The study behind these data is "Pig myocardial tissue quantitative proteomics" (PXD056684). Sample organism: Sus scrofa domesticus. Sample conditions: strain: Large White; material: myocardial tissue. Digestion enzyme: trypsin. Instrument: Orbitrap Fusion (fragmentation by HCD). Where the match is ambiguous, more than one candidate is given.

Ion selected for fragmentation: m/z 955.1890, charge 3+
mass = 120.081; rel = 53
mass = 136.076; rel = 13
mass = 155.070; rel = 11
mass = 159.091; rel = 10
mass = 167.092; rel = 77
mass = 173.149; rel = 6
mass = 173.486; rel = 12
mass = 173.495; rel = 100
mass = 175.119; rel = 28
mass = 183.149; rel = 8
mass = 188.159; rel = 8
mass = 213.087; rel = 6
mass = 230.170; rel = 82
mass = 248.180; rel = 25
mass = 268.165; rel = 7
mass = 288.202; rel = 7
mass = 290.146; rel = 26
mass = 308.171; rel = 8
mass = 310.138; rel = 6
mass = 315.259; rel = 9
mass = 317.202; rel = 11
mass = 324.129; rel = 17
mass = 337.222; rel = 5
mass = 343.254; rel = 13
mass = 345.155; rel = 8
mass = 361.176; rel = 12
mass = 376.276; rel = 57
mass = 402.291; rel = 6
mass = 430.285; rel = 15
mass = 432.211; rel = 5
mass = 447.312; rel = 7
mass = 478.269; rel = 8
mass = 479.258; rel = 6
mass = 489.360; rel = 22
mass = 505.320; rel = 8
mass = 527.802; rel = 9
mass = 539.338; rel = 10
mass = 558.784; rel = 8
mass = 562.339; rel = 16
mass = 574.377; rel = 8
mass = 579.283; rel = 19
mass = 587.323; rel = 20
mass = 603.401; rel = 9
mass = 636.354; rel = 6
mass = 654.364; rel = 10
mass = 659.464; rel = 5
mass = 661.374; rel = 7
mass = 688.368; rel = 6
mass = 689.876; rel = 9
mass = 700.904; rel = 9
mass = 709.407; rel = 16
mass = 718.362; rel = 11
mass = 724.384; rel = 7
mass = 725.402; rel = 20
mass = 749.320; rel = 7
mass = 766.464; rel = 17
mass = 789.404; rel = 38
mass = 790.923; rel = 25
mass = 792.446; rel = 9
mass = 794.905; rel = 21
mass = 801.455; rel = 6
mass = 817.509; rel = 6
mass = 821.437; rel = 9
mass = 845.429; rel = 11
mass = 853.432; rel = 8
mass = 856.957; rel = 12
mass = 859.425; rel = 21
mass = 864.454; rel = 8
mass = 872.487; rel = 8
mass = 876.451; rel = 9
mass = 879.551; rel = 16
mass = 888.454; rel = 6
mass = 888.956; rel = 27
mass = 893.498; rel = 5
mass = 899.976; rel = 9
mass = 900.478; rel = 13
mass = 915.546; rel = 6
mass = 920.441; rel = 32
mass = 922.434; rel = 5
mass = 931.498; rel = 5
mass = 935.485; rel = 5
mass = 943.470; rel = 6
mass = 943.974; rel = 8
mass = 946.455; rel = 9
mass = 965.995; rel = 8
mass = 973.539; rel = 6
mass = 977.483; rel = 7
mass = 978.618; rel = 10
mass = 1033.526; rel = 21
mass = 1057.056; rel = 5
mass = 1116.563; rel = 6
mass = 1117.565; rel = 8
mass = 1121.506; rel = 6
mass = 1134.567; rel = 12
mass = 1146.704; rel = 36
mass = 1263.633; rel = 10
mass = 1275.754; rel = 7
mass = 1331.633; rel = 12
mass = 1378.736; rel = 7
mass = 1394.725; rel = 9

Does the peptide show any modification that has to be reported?
Yes, the peptide bears a TMT 6/10/11-plex tag on the N-terminus, carbamidomethylation on H11 and a TMT 6/10/11-plex tag on K20.

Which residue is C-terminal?
Lysine, i.e. K.

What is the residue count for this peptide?
Length: 20 residues.

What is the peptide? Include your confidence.
[+229.1629]-IEDMAMLTFLH[+57.0215]EPAVLYNLK[+229.1629]
Confidence: fairly high, 90%

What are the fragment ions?
120.081 [Imm-F], 136.076 [Imm-Y], 230.170 [intact tag], 268.165 [PAV internal], 315.259 [a1], 343.254 [b1], 376.276 [y1], 489.360 [y2], 587.323 [b3], 603.401 [y3], 718.362 [b4], 766.464 [y4], 789.404 [b5], 794.905 [b11++], 859.425 [b12++], 879.551 [y5], 920.441 [b6], 943.470 [b14++], 943.974 [b14++ M+1], 978.618 [y6], 1033.526 [b7], 1116.563 [b8-H2O], 1117.565 [b8-H2O M+1], 1134.567 [b8], 1146.704 [y8], 1263.633 [b9-H2O], 1275.754 [y9], 1394.725 [b10]

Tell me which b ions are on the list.
b1, b3, b4, b5, b6, b7, b8, b10, b11, b12 and b14.